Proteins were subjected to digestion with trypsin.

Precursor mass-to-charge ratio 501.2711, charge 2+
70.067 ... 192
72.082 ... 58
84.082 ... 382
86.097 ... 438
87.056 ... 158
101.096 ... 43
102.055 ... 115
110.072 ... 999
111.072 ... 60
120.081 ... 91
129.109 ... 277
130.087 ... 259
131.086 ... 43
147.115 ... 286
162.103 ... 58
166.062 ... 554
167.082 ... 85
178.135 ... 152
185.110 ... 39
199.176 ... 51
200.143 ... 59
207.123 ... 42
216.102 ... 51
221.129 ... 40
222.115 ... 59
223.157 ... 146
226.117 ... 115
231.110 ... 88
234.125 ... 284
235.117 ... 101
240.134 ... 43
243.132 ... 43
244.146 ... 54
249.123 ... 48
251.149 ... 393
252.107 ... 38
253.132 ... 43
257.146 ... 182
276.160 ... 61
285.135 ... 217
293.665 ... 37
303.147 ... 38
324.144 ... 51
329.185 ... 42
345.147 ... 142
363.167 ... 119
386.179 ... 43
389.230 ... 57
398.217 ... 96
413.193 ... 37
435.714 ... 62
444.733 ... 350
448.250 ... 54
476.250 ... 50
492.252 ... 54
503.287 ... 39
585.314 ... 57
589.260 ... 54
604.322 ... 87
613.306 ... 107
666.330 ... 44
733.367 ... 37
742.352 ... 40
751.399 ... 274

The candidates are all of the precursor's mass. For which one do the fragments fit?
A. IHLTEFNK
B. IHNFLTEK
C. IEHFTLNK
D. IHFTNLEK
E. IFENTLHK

The peptide is IHFTNLEK (D). Match counts for b and y ions: 4 for A, 5 for B, 3 for C, 10 for D and 2 for E.

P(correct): 99%
Peak annotations: y1 (147.115); y2 (276.160); y3 (389.230); y4 (503.287); y5 (604.322); y6 (751.399); y7++ (444.733); b2 (251.149); b3 (398.217); b5 (613.306); y1-NH3 (130.087); y4-H2O++ (243.132); y5-H2O++ (293.665); y6-H2O (733.367); y7-H2O++ (435.714); a2 (223.157); a5 (585.314); parent-H2O++ (492.252); int. FT-CO (221.129); int. FT-H2O (231.110); int. FT (249.123); int. HF (285.135); int. TNL (329.185); int. FTN (363.167); int. HFT (386.179); int. FTNL (476.250); imm. K-NH3 (84.082); imm. L/I (86.097); imm. N (87.056); imm. E (102.055); imm. H (110.072); imm. F (120.081)